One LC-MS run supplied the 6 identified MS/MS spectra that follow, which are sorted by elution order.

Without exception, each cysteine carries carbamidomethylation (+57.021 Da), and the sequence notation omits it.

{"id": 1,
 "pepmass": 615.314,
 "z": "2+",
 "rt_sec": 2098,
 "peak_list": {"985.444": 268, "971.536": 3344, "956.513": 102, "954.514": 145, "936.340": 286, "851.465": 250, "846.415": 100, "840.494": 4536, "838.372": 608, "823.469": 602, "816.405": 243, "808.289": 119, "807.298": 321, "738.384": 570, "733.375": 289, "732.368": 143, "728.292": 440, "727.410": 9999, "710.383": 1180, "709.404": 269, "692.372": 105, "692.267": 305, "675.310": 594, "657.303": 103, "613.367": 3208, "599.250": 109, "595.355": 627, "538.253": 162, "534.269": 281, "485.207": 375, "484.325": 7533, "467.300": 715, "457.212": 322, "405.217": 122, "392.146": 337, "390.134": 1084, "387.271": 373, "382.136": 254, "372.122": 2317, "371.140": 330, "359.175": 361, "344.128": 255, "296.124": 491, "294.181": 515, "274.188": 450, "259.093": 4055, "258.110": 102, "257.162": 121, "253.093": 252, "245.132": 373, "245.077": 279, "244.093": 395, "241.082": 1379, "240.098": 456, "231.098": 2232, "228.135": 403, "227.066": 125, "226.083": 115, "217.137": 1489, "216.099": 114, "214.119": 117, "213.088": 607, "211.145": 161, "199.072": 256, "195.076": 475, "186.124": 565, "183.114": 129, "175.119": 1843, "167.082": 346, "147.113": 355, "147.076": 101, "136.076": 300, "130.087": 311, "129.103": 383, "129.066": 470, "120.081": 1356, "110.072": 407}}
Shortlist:
1. EQ[Deamidated]MLNEPLVR (99%)
Mods: deamidation on Q2 | Explained intensity: 77% | Cleavages seen: 8 of 9 | Neutral mass: 1228.613 Da
Peak labels: 175.12 y1, 274.19 y2, 387.27 y3, 484.33 y4, 613.37 y5, 727.41 y6, 840.49 y7, 971.54 y8, 259.09 b2, 390.13 b3, 257.16 y2-17, 467.30 y4-17, 595.36 y5-18, 709.40 y6-18, 710.38 y6-17, 823.47 y7-17, 954.51 y8-17, 241.08 b2-18, 372.12 b3-18, 485.21 b4-18, 599.25 b5-18, 728.29 b6-18, 231.10 a2, 211.15 internal PL, 216.10 internal NE-28, 217.14 internal ML-28, 226.08 internal NE-18, 228.14 internal LN, 244.09 internal NE, 245.13 internal ML, 359.18 internal MLN

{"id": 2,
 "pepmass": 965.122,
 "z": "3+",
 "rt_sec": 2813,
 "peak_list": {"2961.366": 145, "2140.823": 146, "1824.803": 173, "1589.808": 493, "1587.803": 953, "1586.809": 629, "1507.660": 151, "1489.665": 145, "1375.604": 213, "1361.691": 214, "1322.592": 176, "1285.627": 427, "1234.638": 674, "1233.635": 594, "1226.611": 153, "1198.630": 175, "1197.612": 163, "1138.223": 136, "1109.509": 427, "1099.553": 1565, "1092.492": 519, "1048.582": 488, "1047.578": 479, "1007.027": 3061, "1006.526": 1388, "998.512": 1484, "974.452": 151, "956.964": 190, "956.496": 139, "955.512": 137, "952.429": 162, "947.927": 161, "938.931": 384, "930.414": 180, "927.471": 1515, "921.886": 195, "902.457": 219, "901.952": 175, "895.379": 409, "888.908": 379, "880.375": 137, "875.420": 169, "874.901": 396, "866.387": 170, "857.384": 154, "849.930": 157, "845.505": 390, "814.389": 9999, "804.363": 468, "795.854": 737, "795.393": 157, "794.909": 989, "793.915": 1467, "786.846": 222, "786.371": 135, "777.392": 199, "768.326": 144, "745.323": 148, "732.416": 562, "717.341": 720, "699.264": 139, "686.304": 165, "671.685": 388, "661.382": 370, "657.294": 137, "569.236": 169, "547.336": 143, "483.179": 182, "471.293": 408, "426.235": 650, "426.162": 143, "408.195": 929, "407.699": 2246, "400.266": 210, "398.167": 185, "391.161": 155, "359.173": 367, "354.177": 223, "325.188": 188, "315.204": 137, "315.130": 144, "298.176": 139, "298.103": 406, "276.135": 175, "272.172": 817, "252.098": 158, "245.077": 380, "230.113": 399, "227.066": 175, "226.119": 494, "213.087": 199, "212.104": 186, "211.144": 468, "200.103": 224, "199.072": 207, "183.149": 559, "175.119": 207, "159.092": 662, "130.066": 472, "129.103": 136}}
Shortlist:
1. QTLSSGEKYDPDANTWTALPPMNEAR selected as M+1 (90%)
Mods: none | Explained intensity: 50% | Cleavages seen: 9 of 25 | Neutral mass: 2892.344 Da (M+1 peak)
Peak labels: 175.12 y1, 717.34 y6, 359.17 y6^2, 814.39 y7, 407.70 y7^2, 927.47 y8, 998.51 y9, 1099.55 y10, 1285.63 y11, 230.11 b2, 1109.51 b10, 804.36 b15^2, 947.93 b17^2, 777.39 y14-18^2, 212.10 b2-18, 213.09 b2-17, 325.19 b3-18, 686.30 b7-17, 1092.49 b10-17, 1375.60 b13-17, 1489.67 b14-17, 745.32 b14-17^2, 795.85 b15-17^2, 938.93 b17-18^2, 974.45 b18-18^2, 315.20 a3, 183.15 internal LP-28, 211.14 internal LP, 315.13 internal NEA, 398.17 internal PDAN, 569.24 internal PPMNE, 159.09 immonium W

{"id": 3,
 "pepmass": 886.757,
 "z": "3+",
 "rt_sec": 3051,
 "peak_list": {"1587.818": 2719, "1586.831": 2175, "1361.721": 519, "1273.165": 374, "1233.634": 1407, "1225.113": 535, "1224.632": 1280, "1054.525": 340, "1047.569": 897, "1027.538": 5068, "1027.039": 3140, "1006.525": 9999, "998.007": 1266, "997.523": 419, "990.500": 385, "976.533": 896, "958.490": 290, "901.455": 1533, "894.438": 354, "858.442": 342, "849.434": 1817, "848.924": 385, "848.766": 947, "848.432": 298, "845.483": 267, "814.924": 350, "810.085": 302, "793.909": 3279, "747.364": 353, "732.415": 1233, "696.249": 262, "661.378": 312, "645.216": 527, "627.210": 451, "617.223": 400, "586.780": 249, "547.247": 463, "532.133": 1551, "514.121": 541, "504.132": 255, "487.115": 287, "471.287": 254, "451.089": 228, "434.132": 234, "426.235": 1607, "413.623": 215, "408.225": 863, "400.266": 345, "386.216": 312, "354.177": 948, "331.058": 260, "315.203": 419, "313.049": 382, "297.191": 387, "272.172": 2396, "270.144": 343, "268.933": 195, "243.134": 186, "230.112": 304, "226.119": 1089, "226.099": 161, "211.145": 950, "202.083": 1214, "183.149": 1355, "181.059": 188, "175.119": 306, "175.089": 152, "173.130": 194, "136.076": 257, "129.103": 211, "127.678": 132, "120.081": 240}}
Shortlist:
1. [Carbamyl]-ECSNIPLSQPQQGEAMLANFKPR (90%)
Mods: carbamylation on the N-terminus | Explained intensity: 56% | Cleavages seen: 11 of 22 | Neutral mass: 2657.249 Da
Peak labels: 175.12 y1, 272.17 y2, 400.27 y3, 661.38 y5, 732.42 y6, 976.53 y8, 1047.57 y9, 1233.63 y11, 1586.83 y14, 793.91 y14^2, 901.46 y16^2, 1006.53 y18^2, 848.92 y15-18^2, 849.43 y15-17^2, 997.52 y18-18^2, 998.01 y18-17^2, 183.15 internal IP-28, 202.08 internal SN, 211.15 internal IP, 226.12 internal QP, 354.18 internal QPQ, 426.24 internal PLSQ, 120.08 immonium F

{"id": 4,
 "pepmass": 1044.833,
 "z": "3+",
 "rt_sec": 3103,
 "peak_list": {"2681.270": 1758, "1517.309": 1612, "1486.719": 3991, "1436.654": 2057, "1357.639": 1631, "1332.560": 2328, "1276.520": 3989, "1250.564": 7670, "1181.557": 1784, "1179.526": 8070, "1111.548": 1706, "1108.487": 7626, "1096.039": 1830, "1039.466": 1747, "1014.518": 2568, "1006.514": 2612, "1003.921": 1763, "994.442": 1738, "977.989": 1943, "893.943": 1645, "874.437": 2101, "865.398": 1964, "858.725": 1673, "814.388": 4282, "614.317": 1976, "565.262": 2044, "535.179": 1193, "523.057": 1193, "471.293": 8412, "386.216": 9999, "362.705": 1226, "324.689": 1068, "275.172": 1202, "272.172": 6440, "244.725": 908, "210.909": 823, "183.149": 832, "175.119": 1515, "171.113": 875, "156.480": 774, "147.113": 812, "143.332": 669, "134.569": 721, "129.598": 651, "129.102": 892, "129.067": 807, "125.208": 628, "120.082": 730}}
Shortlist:
1. GLESQVLDKEEEQPLWAANENSVQMMR selected as M+1 (90%)
Mods: none | Explained intensity: 32% | Cleavages seen: 11 of 26 | Neutral mass: 3131.477 Da (M+1 peak)
Peak labels: 175.12 y1, 565.26 y4, 865.40 y7, 994.44 y8, 1108.49 y9, 1179.53 y10, 1250.56 y11, 1436.65 y12, 171.11 b2, 614.32 b6, 1357.64 b12

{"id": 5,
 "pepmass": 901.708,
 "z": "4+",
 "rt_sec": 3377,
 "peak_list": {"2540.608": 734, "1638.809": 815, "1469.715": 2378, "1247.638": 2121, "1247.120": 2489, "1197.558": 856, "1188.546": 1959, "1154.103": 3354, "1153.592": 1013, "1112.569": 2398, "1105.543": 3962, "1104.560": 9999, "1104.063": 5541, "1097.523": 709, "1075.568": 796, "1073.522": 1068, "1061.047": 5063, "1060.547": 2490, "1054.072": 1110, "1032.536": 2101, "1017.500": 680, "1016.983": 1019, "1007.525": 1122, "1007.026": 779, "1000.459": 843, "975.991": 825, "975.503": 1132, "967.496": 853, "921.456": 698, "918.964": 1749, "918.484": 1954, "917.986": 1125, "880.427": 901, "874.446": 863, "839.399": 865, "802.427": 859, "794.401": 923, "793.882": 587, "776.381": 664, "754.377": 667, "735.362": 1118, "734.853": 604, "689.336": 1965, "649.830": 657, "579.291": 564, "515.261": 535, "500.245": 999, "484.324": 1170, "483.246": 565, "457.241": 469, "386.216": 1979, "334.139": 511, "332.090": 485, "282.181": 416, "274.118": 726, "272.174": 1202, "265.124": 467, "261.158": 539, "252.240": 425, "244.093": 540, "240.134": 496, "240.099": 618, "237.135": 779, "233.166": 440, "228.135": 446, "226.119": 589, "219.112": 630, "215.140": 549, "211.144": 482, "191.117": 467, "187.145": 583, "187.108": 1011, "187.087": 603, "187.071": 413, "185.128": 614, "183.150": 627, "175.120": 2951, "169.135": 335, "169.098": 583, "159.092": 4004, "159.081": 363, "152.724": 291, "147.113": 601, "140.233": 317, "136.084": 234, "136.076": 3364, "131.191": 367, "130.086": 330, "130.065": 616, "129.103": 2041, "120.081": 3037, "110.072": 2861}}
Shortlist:
1. VHMKDVMSALWVSGLDSSYLREQMLNEPLVR (90%)
Mods: none | Explained intensity: 41% | Cleavages seen: 11 of 30 | Neutral mass: 3602.803 Da
Peak labels: 175.12 y1, 484.32 y4, 874.45 y14^2, 917.99 y15^2, 975.50 y16^2, 1060.55 y18^2, 1104.06 y19^2, 1153.59 y20^2, 237.14 b2, 500.25 b9^2, 1112.57 b10, 649.83 b11^2, 110.07 immonium H, 136.08 immonium Y, 159.09 immonium W, 918.48 y15^2 M+1, 1061.05 y18^2 M+1, 1104.56 y19^2 M+1

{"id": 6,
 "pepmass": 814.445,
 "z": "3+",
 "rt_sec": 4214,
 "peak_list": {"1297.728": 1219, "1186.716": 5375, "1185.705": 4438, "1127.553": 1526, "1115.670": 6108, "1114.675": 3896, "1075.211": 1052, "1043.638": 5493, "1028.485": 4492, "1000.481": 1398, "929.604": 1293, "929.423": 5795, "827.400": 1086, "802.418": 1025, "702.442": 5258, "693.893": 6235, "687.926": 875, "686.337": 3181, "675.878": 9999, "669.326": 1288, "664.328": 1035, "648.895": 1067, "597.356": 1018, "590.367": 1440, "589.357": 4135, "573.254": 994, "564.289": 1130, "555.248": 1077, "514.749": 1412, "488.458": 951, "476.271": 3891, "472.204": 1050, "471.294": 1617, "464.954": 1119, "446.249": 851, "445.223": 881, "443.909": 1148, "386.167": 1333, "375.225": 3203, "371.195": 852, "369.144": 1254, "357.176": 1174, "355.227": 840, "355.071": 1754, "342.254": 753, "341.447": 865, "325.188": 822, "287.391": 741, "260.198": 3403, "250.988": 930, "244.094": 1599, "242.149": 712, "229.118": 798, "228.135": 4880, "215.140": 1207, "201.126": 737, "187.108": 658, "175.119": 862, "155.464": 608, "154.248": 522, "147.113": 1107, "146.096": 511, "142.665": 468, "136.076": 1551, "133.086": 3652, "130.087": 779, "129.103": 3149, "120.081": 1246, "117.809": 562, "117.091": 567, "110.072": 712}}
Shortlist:
1. LNEDTIQDVVQAADLLLLTDLK selected as M+1 (90%)
Mods: none | Explained intensity: 58% | Cleavages seen: 17 of 21 | Neutral mass: 2440.313 Da (M+1 peak)
Peak labels: 147.11 y1, 260.20 y2, 375.23 y3, 476.27 y4, 589.36 y5, 702.44 y6, 1043.64 y9, 1114.68 y10, 1185.71 y11, 228.14 b2, 357.18 b3, 472.20 b4, 573.25 b5, 686.34 b6, 929.42 b8, 1028.49 b9, 1127.55 b10, 129.10 y1-18, 130.09 y1-17, 555.25 b5-18, 201.13 internal DL-28, 215.14 internal TI, 229.12 internal DL, 242.15 internal IQ, 244.09 internal NE, 371.20 internal AADL, 386.17 internal QAAD, 1115.67 y10 M+1, 1186.72 y11 M+1

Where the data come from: The origin of the sample is Homo sapiens. Peptides were produced with trypsin as the protease. Fragmentation: HCD.